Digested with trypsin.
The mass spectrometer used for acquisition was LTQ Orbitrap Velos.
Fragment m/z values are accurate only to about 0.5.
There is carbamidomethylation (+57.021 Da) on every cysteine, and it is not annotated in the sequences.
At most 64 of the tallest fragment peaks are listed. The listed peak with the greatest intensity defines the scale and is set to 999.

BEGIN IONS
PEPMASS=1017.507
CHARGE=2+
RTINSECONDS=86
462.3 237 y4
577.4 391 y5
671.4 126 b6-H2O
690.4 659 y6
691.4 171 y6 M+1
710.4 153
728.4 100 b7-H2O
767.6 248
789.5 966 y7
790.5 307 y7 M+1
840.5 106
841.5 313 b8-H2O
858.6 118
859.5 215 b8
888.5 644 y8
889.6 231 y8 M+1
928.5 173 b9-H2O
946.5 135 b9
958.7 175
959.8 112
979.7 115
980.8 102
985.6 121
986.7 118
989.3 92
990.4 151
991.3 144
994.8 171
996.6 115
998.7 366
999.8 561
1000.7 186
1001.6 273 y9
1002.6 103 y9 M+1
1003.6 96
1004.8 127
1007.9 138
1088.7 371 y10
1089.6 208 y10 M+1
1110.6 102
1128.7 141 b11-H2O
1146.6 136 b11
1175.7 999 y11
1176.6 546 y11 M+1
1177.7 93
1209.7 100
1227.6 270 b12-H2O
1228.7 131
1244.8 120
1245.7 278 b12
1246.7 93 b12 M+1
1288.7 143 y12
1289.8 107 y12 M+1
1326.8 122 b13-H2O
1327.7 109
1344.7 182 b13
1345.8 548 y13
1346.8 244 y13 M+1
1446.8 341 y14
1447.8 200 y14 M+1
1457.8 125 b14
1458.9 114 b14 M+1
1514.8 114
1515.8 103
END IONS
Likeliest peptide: Q[Deamidated]TDELTGLSSLVVLDSAER
Certainty: secure, 98%
Mods: deamidation on Q1; Formula: C85H144N22O35; Calculated mass: 2033.0164 Da; Matched intensity: 70%; Cleavages seen: 11 of 18; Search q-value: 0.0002; Measured neutral mass: 2032.999 Da